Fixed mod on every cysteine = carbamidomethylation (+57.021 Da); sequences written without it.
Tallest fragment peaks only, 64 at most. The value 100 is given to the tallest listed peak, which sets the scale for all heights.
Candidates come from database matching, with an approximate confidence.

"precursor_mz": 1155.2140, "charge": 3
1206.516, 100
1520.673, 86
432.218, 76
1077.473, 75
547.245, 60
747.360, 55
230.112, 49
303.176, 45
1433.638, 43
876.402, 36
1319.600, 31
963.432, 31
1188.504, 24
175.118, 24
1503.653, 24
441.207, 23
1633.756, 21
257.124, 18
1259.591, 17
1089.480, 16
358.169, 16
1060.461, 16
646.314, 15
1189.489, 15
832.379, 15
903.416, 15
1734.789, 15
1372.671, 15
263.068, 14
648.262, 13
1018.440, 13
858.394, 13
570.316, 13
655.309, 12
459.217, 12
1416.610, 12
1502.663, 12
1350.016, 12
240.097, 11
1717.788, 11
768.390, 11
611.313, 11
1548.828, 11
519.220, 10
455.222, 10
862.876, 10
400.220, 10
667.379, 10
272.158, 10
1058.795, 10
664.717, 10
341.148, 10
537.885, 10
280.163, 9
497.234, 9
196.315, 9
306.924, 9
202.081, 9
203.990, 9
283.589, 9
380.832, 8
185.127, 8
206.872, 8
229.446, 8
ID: DM(+15.99)KQEALADALGITQQTISNIENSETVDEQR
Chance of being right: 99%
Modified residues: oxidation on M2
Molecular formula: C141H235N41O58S
Explained intensity: 81%
Backbone bonds with an ion: 24 of 30
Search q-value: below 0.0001
From protein: Transcriptional regulator, XRE family (Fjoh_2571, A5FGS3)
Protein positions: 22-52
Species: Flavobacterium johnsoniae
Observed mass: 3462.620 Da
Residues whose order the peaks leave open: D1-M2, K3-Q4, A6-L7, L11-G12, T14-Q16
Marked peaks:
1206.516, 100 <y10>
1520.673, 86 <y13>
432.218, 76 <y3>
1077.473, 75 <y9>
547.245, 60 <y4>
747.360, 55 <y6>
230.112, 49 <int. TQ>
303.176, 45 <y2>
1433.638, 43 <y12>
876.402, 36 <y7>
1319.600, 31 <y11>
963.432, 31 <y8>
1188.504, 24 <y10-18>
175.118, 24 <y1>
1503.653, 24 <y13-17>
441.207, 23 <unassigned>
1633.756, 21 <y14>
257.124, 18 <int. QQ>
1259.591, 17 <b12>
1089.480, 16 <b10>
358.169, 16 <int. TQQ>
1060.461, 16 <unassigned>
646.314, 15 <y5>
1189.489, 15 <y10-17>
832.379, 15 <b7>
903.416, 15 <b8>
1734.789, 15 <y15>
1372.671, 15 <b13>
263.068, 14 <b2>
648.262, 13 <b5>
1018.440, 13 <b9>
858.394, 13 <y7-18>
570.316, 13 <unassigned>
655.309, 12 <unassigned>
459.217, 12 <int. TQQT>
1416.610, 12 <y12-17>
1502.663, 12 <y13-18>
1350.016, 12 <unassigned>
240.097, 11 <unassigned>
1717.788, 11 <y15-17>
768.390, 11 <unassigned>
611.313, 11 <unassigned>
1548.828, 11 <unassigned>
519.220, 10 <b4>
455.222, 10 <b4-64>
862.876, 10 <unassigned>
400.220, 10 <int. GITQ>
667.379, 10 <unassigned>
272.158, 10 <int. GIT>
1058.795, 10 <unassigned>
664.717, 10 <unassigned>
341.148, 10 <unassigned>
537.885, 10 <unassigned>
280.163, 9 <unassigned>
497.234, 9 <unassigned>
196.315, 9 <unassigned>
306.924, 9 <unassigned>
202.081, 9 <int. SN>
203.990, 9 <unassigned>
283.589, 9 <unassigned>
380.832, 8 <unassigned>
185.127, 8 <int. AL>
206.872, 8 <unassigned>
229.446, 8 <unassigned>

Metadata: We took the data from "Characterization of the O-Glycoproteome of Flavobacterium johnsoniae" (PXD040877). The sample analysed here came from Flavobacterium johnsoniae UW101. Experimental condition: strain: UW101; material: soluble fraction; extract: SDS-PAGE gel bands, trypsin digest. Proteins were cut into peptides with trypsin. Run on Orbitrap Fusion Lumos.